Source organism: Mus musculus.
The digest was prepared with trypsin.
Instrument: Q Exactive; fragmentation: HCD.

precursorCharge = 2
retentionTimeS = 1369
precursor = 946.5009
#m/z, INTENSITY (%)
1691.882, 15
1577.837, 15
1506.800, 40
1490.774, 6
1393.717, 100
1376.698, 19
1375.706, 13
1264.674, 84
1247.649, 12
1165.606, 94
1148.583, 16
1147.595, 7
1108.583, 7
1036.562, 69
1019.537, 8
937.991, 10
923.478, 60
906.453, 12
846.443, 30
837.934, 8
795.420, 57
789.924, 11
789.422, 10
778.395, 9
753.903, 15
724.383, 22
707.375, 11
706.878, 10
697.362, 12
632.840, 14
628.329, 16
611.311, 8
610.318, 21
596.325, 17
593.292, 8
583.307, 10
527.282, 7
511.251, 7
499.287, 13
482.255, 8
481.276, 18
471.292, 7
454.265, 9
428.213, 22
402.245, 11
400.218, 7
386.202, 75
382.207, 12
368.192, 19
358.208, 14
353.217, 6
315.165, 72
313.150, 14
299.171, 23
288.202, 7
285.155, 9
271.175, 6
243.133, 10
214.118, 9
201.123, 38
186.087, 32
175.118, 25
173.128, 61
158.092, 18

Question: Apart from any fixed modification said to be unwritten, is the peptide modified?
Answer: Yes, record carbamidomethylation on H13.

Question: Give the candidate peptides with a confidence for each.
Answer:
1. TVNALEVELQAQH[Carbamidomethyl]NLR (0.90)

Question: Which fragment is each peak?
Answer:
  175.118 y1
  288.202 y2
  402.245 y3
  596.325 y4
  724.383 y5
  795.420 y6
  923.478 y7
  1036.562 y8
  1165.606 y9
  583.307 y9²⁺
  1264.674 y10
  632.840 y10²⁺
  1393.717 y11
  697.362 y11²⁺
  1506.800 y12
  753.903 y12²⁺
  1577.837 y13
  789.422 y13²⁺
  1691.882 y14
  846.443 y14²⁺
  201.123 b2
  315.165 b3
  386.202 b4
  499.287 b5
  628.329 b6
  158.092 y1-NH3
  271.175 y2-NH3
  778.395 y6-NH3
  906.453 y7-NH3
  1019.537 y8-NH3
  1147.595 y9-H2O
  1148.583 y9-NH3
  1247.649 y10-NH3
  1375.706 y11-H2O
  1376.698 y11-NH3
  837.934 y14-NH3²⁺
  368.192 b4-H2O
  481.276 b5-H2O
  482.255 b5-NH3
  610.318 b6-H2O
  173.128 a2
  358.208 a4
  471.292 a5
  937.991 parent-NH3²⁺
  186.087 int. NA
  214.118 int. VN
  243.133 int. LE
  285.155 int. VNA
  299.171 int. NAL
  428.213 int. NALE
  789.924 y13²⁺ 13C